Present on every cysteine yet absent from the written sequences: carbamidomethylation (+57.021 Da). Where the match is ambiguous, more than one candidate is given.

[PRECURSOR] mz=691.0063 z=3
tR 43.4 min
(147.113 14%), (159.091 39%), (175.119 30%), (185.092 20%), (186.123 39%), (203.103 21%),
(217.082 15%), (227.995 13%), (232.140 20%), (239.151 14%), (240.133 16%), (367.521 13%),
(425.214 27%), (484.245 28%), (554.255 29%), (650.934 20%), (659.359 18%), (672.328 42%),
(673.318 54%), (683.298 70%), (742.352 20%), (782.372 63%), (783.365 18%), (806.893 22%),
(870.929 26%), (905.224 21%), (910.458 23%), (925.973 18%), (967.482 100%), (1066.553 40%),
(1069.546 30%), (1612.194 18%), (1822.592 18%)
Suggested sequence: TTQKEGSSWVGEVEKYSR, 0.98
Modified residues: none; Monoisotopic mass: 2070.0018 Da; Precursor error: -2.3 ppm; Matched intensity: 37%; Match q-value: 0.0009; Order not fixed by the main ion series: K4-W9, E12-K15, Y16-S17
Peaks accounted for: 159.091 [immonium W], 175.119 [y1], 185.092 [b2-H2O], 203.103 [b2], 425.214 [y3], 484.245 [y8^2], 870.929 [y15^2], 910.458 [y7], 967.482 [y8], 1066.553 [y9]

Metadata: Protease used: trypsin. Data were collected with HCD fragmentation on Q Exactive.